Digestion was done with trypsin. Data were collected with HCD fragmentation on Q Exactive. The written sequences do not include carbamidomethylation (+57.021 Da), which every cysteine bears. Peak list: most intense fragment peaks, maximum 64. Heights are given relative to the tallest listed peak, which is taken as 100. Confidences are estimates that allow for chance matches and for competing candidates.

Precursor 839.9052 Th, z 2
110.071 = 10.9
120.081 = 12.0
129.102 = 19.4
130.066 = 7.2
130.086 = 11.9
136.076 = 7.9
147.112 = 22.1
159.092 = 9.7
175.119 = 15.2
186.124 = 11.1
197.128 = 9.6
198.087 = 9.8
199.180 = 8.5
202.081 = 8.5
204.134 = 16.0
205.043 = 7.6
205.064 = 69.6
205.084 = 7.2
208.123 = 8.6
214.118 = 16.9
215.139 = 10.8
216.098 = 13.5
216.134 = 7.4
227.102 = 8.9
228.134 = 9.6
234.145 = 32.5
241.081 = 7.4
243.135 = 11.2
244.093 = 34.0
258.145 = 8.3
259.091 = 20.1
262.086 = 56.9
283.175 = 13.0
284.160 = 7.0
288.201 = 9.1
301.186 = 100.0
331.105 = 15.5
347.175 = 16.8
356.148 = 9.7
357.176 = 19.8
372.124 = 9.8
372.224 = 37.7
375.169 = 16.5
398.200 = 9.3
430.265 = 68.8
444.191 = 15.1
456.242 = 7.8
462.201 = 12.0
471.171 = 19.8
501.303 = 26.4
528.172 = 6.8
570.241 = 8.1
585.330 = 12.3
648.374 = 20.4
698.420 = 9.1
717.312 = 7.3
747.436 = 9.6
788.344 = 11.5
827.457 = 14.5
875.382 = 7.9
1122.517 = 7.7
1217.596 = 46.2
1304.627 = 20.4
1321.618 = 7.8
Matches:
1. M(+15.99)GGLSPEEDVFAPVSK (99%)
Chemical formula: C73H115N17O26S; Calculated monoisotopic mass: 1677.7920 Da; Mass error: +2.3 ppm; Share of listed intensity explained: 55%; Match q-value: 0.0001
Matched peaks:
  205.064 b2+
  430.265 y4+
  262.086 b3+
  1217.596 y11+
  234.145 y2+
  501.303 y5+
  147.112 y1+
  648.374 y6+
  1304.627 y12+
  259.091 internal EE
  471.171 internal PEED
  129.102 y1-H2O+
  347.175 a4+
  375.169 b4+
  444.191 b5-H2O+
  462.201 b5+
  120.081 imm F
  130.086 y1-NH3+
  198.087 b3-CH4SO+
  228.134 internal GGL
  747.436 y7+
  197.128 internal PV
  398.200 b5-CH4SO+
  227.102 internal PE
  258.145 internal GLS
  570.241 internal PEEDV
  241.081 internal EE-H2O
  216.134 y2-H2O+
  717.312 internal PEEDVF
  284.160 internal PVS